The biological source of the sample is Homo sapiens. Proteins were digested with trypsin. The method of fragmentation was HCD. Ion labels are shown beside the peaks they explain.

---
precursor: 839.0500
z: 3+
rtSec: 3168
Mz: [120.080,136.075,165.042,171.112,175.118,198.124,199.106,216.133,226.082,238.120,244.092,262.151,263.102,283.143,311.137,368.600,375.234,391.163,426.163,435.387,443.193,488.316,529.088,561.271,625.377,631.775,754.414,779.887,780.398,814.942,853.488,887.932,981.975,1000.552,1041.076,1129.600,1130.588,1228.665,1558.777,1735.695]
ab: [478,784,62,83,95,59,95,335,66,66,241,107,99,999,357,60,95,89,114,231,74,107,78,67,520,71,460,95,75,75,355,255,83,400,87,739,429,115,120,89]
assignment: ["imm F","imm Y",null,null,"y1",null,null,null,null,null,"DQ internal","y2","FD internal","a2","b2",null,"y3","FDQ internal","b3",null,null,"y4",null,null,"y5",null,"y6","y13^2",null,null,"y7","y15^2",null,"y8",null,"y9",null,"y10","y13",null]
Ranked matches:
- YFDQWSESDQVEFVEHLISR via the M+1 peak, probability 45%
- YFDQ(+0.98)WSESDQVEFVEHLISR, probability 45%
The 1 Da shift has two readings: isotope or deamidation.
Protein match: F-box/WD repeat-containing protein 11 (FBXW11, Q9UKB1) | Observed mass: 2514.128 Da (M+1 peak)